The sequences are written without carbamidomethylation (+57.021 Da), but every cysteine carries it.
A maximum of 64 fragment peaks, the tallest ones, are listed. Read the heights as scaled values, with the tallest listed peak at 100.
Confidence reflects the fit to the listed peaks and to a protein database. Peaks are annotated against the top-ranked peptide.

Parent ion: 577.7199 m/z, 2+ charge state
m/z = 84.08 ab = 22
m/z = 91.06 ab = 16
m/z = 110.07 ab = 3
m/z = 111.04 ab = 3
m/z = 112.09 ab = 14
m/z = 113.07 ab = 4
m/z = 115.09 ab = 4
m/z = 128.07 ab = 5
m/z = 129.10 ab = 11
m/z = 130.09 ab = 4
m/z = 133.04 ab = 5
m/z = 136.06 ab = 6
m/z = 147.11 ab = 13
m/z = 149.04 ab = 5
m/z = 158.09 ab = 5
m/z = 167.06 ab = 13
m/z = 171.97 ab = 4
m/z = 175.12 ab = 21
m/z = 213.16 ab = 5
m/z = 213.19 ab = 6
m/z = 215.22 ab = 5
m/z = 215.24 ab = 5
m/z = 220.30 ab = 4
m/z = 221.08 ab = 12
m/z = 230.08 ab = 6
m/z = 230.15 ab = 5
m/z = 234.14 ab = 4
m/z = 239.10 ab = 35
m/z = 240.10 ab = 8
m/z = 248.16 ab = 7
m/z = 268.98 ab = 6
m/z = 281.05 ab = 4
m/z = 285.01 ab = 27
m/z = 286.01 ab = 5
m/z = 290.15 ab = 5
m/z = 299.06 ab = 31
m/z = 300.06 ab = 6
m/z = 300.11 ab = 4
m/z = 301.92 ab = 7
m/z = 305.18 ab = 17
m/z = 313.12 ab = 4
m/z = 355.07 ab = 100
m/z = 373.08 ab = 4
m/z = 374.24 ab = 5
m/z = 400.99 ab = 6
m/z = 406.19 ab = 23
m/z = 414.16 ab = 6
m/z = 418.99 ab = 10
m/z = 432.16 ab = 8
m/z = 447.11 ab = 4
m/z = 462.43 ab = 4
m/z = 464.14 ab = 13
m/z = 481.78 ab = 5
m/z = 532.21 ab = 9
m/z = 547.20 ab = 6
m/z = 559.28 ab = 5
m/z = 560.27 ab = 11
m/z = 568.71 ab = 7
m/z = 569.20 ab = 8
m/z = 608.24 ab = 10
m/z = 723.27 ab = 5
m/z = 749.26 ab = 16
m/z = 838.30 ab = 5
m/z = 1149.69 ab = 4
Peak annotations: 175.12 y1 +R, 406.19 y3 +CA, 608.24 y5 +SD, 723.27 y6 +D, 838.30 y7 +D, 432.16 b3 +CRD, 547.20 b4 +D, 749.26 b6 +SD, 158.09 y1-17, 300.11 b2-17, 133.04 a1, 568.71 parent-18^2, 569.20 parent-17^2, 112.09 imm(R-17)
Top candidate: CRDDSDCAR
Est. probability: 0.99
Lower-ranked matches: n/a
Molecular formula: C40H67N17O19S2; Monoisotopic mass: 1153.4241 Da; Error: +1.0 ppm; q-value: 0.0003; From protein: Disintegrin and metalloproteinase domain-containing protein 10 (ADAM10, O14672); Taxon: Homo sapiens

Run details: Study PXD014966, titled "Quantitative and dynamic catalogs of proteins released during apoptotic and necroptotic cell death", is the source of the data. Sample origin: Homo sapiens. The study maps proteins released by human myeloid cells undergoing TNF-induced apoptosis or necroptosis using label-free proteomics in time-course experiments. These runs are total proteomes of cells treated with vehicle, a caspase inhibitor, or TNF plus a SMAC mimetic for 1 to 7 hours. Experimental condition: time: 7 h; method: label-free. The peptides come from proteins digested with trypsin. The data were collected using HCD fragmentation.